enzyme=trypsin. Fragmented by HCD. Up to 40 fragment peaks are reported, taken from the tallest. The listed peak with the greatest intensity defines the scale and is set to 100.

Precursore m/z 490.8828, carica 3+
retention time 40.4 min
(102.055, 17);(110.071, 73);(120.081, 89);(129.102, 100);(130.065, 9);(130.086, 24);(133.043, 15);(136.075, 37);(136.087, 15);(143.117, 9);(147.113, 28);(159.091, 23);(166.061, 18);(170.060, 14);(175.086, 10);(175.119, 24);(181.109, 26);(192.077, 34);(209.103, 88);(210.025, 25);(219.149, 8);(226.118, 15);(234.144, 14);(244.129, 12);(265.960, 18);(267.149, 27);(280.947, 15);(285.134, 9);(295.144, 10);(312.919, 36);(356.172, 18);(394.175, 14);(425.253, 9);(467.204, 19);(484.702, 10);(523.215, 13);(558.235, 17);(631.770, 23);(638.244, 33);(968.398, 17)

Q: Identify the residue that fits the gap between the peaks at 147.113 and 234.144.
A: They sit 87.031 apart, and that matches serine (S) (residue mass 87.032).

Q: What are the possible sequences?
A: AHFFSDKDEC[Carbamidomethyl]SK
Confidence in the match: 99%

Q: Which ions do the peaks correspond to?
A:
129.102: y1-H2O
120.081: immonium F
209.103: b2
110.071: immonium H
638.244: y5
147.113: y1
267.149: FF-CO internal
181.109: a2
130.086: y1-NH3
631.770: y10++
467.204: y11+++
356.172: b3
968.398: y8
102.055: immonium E
558.235: y9++
133.043: immonium C(cam)
394.175: y3
234.144: y2
523.215: y4
244.129: DK internal
484.702: y8++
295.144: FF internal
285.134: HF internal